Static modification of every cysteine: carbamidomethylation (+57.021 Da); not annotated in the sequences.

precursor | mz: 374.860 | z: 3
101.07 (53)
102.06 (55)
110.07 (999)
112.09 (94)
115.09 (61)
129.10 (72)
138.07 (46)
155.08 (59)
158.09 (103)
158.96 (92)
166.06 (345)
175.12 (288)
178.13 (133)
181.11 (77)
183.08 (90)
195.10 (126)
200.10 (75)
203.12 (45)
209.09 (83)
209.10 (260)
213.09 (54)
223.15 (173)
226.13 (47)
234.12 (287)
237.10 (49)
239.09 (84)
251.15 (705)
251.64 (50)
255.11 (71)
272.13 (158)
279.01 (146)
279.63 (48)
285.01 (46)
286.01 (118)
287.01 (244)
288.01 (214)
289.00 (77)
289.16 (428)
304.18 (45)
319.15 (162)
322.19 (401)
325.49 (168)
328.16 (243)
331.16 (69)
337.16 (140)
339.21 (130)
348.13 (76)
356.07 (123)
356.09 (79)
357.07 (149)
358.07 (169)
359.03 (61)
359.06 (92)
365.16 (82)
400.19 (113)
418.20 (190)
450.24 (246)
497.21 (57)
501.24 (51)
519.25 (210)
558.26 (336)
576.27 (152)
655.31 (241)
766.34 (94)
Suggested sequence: LHAQPGTENR 99%
PTMs: none
Formula: C46H75N17O16
Calculated monoisotopic mass: 1121.5578 Da
Explained intensity: 59%
Protein: Pro-epidermal growth factor (Egf, P07522)
Organism: Rattus norvegicus
Order taken from the database: none
Interpreted peaks: 101.07 immonium Q, 102.06 immonium E, 110.07 immonium H, 112.09 immonium R-NH3, 155.08 PG internal, 158.09 y1-NH3, 175.12 y1, 181.11 HA-CO internal, 200.10 AQ internal, 209.10 HA internal, 223.15 a2, 251.15 b2, 272.13 y2-NH3, 279.63 y5-H2O²⁺, 289.16 y2, 304.18 b3-H2O, 322.19 b3, 328.16 y6-H2O²⁺, 337.16 y9³⁺, 400.19 y3-H2O, 418.20 y3, 450.24 b4, 501.24 y4-H2O, 519.25 y4, 558.26 y5-H2O, 576.27 y5, 655.31 y6-H2O

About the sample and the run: Organism: Rattus norvegicus. Sample details: method: nanoLC-MS/MS, data-dependent acquisition, label-free. Cleavage enzyme: trypsin.